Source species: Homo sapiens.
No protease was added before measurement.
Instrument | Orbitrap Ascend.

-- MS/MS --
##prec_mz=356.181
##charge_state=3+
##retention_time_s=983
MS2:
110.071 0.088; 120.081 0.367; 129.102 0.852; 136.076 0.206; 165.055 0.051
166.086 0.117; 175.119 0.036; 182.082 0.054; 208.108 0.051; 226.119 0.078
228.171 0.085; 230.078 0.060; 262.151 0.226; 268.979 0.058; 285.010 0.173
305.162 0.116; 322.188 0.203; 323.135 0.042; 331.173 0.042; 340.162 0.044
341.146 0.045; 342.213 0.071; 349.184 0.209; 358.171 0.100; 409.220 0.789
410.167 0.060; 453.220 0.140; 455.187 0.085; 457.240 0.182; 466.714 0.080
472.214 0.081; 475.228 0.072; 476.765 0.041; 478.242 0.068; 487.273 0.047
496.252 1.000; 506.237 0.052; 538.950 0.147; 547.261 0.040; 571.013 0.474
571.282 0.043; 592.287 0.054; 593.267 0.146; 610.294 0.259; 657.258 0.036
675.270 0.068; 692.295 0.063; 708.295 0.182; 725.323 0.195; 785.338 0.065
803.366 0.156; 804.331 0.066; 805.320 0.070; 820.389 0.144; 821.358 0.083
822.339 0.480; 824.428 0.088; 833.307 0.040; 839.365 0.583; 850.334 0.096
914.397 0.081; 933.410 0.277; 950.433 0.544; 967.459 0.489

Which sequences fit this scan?
1) VKNDNSSRF (prob. 99%)

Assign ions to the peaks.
{"166.09": "y1", "322.19": "y2", "409.22": "y3", "496.25": "y4", "610.29": "y5", "725.32": "y6", "839.37": "y7", "967.46": "y8", "228.17": "b2", "342.21": "b3", "457.24": "b4", "571.28": "b5", "305.16": "y2-NH3", "478.24": "y4-H2O", "592.29": "y5-H2O", "593.27": "y5-NH3", "708.30": "y6-NH3", "821.36": "y7-H2O", "822.34": "y7-NH3", "950.43": "y8-NH3", "475.23": "y8-H2O++", "230.08": "int(ND)", "331.17": "int(SSR)", "358.17": "int(KND)", "472.21": "int(KNDN)", "120.08": "imm(F)"}

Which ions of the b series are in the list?
b2, b3, b4 and b5.